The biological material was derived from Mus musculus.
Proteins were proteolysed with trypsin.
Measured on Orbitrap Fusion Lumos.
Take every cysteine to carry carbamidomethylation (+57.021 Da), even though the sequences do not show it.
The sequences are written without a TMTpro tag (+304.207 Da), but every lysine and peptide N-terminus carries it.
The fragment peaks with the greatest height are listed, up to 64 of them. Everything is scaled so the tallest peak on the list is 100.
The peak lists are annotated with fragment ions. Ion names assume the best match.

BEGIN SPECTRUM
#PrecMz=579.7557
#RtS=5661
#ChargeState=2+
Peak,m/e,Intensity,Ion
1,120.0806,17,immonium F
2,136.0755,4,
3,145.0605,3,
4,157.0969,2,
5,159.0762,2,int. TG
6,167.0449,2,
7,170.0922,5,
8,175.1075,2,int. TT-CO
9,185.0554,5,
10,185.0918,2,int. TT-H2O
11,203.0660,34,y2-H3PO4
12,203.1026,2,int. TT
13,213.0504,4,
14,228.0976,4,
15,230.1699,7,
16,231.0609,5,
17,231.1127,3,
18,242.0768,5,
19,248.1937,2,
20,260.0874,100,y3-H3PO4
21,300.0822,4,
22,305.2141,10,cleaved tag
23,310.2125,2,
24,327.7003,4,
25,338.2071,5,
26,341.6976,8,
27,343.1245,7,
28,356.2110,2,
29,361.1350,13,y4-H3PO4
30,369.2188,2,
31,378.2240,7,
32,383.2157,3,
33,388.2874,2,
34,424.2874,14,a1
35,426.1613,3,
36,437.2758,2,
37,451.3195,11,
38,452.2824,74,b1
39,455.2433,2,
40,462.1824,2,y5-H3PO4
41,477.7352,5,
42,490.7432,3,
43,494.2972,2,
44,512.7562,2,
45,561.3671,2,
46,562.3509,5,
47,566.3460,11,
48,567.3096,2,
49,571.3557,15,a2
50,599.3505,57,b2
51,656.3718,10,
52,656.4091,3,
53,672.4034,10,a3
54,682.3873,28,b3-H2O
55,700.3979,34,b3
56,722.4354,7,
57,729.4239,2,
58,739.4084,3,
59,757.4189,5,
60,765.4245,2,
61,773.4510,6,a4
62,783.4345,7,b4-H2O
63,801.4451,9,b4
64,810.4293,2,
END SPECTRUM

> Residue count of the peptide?
7 residues in total.

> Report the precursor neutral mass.
By the relation M = (m/z − 1.00728) × 2, M is 1157.497 Da.

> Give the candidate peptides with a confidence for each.
FFTTGS[+79.9663]D (fairly confident, 95%)

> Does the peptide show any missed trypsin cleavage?
Missed sites: 0.

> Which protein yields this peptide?
Eukaryotic translation initiation factor 3 subunit C (Eif3c, Q8R1B4), residues 4 to 10.

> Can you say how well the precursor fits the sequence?
Calculated m/z: 579.7556; error: +0.2 ppm.

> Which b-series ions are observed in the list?
b1, b2, b3 and b4.